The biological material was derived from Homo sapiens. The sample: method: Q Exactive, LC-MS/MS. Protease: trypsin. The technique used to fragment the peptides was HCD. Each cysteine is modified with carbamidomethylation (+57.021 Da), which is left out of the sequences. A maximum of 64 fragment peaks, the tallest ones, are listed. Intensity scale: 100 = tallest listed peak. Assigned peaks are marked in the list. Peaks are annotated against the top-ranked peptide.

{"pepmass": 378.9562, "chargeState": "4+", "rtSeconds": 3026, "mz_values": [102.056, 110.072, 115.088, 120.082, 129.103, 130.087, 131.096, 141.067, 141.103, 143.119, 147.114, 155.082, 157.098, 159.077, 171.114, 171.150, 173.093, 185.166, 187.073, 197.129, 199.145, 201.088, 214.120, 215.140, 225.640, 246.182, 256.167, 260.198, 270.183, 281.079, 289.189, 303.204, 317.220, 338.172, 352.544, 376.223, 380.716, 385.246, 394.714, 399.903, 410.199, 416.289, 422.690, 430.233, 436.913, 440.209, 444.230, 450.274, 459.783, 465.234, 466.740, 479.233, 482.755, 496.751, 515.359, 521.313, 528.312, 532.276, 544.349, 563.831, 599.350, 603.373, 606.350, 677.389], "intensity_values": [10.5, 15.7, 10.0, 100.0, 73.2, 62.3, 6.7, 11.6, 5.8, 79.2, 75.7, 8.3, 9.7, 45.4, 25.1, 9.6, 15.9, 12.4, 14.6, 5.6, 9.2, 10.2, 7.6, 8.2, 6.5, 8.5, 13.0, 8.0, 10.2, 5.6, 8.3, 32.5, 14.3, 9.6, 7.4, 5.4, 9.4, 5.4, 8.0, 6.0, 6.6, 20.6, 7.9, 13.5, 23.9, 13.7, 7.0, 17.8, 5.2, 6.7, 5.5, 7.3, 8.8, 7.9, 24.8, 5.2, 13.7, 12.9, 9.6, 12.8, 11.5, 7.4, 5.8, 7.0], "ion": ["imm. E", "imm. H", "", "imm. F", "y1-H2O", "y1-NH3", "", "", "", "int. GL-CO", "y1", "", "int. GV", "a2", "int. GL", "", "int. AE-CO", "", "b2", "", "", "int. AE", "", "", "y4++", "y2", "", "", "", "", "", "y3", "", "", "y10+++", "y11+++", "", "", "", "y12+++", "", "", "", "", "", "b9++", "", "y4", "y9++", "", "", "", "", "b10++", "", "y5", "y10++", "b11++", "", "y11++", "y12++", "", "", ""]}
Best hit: DAEAAHRAGLAFGVK
Est. probability: 99%
Also possible: none
Formula: C66H105N21O20; Theoretical neutral mass: 1511.7845 Da; Precursor mass error: +7.4 ppm; Backbone bonds with an ion: 11 of 14; Organism: Homo sapiens; Order not shown by the fragments: D1-A2, R7-G9